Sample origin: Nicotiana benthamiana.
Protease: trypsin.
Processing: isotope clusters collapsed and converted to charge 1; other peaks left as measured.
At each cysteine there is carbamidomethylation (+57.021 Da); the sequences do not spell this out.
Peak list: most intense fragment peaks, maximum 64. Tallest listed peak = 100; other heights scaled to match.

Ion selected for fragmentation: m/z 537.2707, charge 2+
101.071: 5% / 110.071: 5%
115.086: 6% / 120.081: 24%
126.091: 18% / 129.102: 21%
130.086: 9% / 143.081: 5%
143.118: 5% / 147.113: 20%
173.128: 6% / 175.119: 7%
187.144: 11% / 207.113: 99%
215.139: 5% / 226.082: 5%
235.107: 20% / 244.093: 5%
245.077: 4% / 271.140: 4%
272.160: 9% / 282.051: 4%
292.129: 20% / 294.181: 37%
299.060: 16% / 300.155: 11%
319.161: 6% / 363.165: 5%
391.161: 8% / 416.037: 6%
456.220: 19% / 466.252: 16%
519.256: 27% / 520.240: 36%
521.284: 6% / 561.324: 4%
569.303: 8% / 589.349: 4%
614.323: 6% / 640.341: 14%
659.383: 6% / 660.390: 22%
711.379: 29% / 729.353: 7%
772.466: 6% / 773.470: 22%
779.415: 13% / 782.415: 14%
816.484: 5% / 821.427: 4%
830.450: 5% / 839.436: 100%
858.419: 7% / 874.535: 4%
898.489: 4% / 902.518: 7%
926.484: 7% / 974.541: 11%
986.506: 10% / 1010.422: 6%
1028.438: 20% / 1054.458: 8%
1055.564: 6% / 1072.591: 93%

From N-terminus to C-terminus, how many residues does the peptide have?
Its length is 11 residues.

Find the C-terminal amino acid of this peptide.
Lysine, written K.

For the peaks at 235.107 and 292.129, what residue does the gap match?
Taking the difference yields 57.022, in agreement with glycine (G), residue mass 57.021.

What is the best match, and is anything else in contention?
  SFGAAAIHGDK (99%)

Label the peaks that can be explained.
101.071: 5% ? / 110.071: 5% Imm-H
115.086: 6% internal-AA-CO / 120.081: 24% Imm-F
126.091: 18% ? / 129.102: 21% y1-H2O
130.086: 9% y1-NH3 / 143.081: 5% internal-AA
143.118: 5% ? / 147.113: 20% y1
173.128: 6% ? / 175.119: 7% ?
187.144: 11% ? / 207.113: 99% a2
215.139: 5% ? / 226.082: 5% ?
235.107: 20% b2 / 244.093: 5% ?
245.077: 4% ? / 271.140: 4% internal-GAAA
272.160: 9% ? / 282.051: 4% ?
292.129: 20% b3 / 294.181: 37% ?
299.060: 16% ? / 300.155: 11% ?
319.161: 6% y3 / 363.165: 5% b4
391.161: 8% ? / 416.037: 6% ?
456.220: 19% y4 / 466.252: 16% ?
519.256: 27% ? / 520.240: 36% ?
521.284: 6% ? / 561.324: 4% ?
569.303: 8% y5 / 589.349: 4% ?
614.323: 6% ? / 640.341: 14% y6
659.383: 6% ? / 660.390: 22% ?
711.379: 29% y7 / 729.353: 7% ?
772.466: 6% ? / 773.470: 22% ?
779.415: 13% ? / 782.415: 14% y8
816.484: 5% ? / 821.427: 4% y9-H2O
830.450: 5% ? / 839.436: 100% y9
858.419: 7% ? / 874.535: 4% ?
898.489: 4% ? / 902.518: 7% ?
926.484: 7% ? / 974.541: 11% ?
986.506: 10% y10 / 1010.422: 6% ?
1028.438: 20% ? / 1054.458: 8% ?
1055.564: 6% ? / 1072.591: 93% ?

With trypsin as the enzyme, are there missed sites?
There are none.

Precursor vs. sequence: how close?
The error is -3.1 ppm relative to the theoretical m/z of 537.2724.

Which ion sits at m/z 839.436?
The peak at m/z 839.436 is y9: the last 9 residues (GAAAIHGDK), charge 1+.